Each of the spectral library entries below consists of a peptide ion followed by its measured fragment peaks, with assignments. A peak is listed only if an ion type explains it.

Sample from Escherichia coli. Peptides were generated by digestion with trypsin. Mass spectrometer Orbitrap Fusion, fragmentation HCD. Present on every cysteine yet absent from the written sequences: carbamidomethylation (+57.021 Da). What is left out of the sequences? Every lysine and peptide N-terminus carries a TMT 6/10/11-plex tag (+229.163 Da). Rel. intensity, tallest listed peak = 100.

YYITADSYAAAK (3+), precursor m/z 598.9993
1. 136.075   100 imm Y
2. 518.355   93 y3
3. 447.318   92 y2
4. 589.392   64 y4
5. 669.386   62 b3
6. 376.281   57 y1
7. 1025.517   52 b7-H2O
8. 956.496   50 b6
9. 1043.528   47 b7
10. 770.433   39 b4
11. 556.302   36 b2
12. 752.423   17 b4-H2O
13. 393.239   13 b1
14. 841.470   12 b5
15. 173.092   9 TA internal
16. 1015.531   6 a7
17. 823.459   5 b5-H2O
18. 251.102   5 SY internal
19. 235.107   5 YA internal
20. 207.112   4 YA-CO internal
21. 641.390   4 a3
22. 115.086   4 AA-CO internal
23. 1188.579   4 b8-H2O
24. 145.097   3 TA-CO internal
25. 528.308   3 a2
26. 143.081   3 AA internal
27. 187.071   3 AD internal
28. 1206.592   3 b8
ID confidence: firm, 99%

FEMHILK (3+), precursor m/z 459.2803
1. 506.287   100 b2
2. 637.327   90 b3
3. 489.365   88 y2
4. 110.071   71 imm H
5. 376.281   59 y1
6. 602.449   28 y3
7. 609.332   18 a3
8. 774.385   17 b4
9. 387.697   16 b4²⁺
10. 377.245   14 b1
11. 478.292   13 a2
12. 746.391   10 a4
13. 120.081   6 imm F
14. 349.250   4 a1
15. 739.508   3 y4
ID confidence: firm, 99%

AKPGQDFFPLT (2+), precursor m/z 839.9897
1. 528.823   100 b6²⁺ M+1
2. 528.322   79 b6²⁺
3. 601.857   27 b7²⁺
4. 658.477   20 b2
5. 1056.639   17 b6 M+1
6. 675.390   17 b8²⁺
7. 1055.635   13 b6
8. 330.202   12 y3
9. 1203.708   8 b7 M+1
10. 1202.705   6 b7
11. 312.191   6 y3-H2O
12. 120.081   5 imm F
13. 301.213   5 b1
14. 215.138   5 y2-H2O
15. 233.149   4 y2
16. 273.218   4 a1
17. 630.482   4 a2
ID confidence: firm, 99%

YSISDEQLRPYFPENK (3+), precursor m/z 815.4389
1. 716.419   100 y4
2. 795.414   94 b5
3. 376.281   61 y1
4. 480.272   55 b2
5. 760.928   46 y10²⁺
6. 809.764   39 parent-NH3³⁺
7. 924.455   36 b6
8. 393.239   34 b1
9. 863.489   32 y5
10. 593.355   32 b3
11. 1123.602   28 y7
12. 365.244   27 a1
13. 1026.536   26 y6
14. 926.476   25 y13²⁺
15. 661.353   25 b9²⁺
16. 490.324   24 y2
17. 1052.512   23 b7
18. 825.446   23 y11²⁺
19. 136.075   21 imm Y
20. 1165.598   21 b8
ID confidence: firm, 99%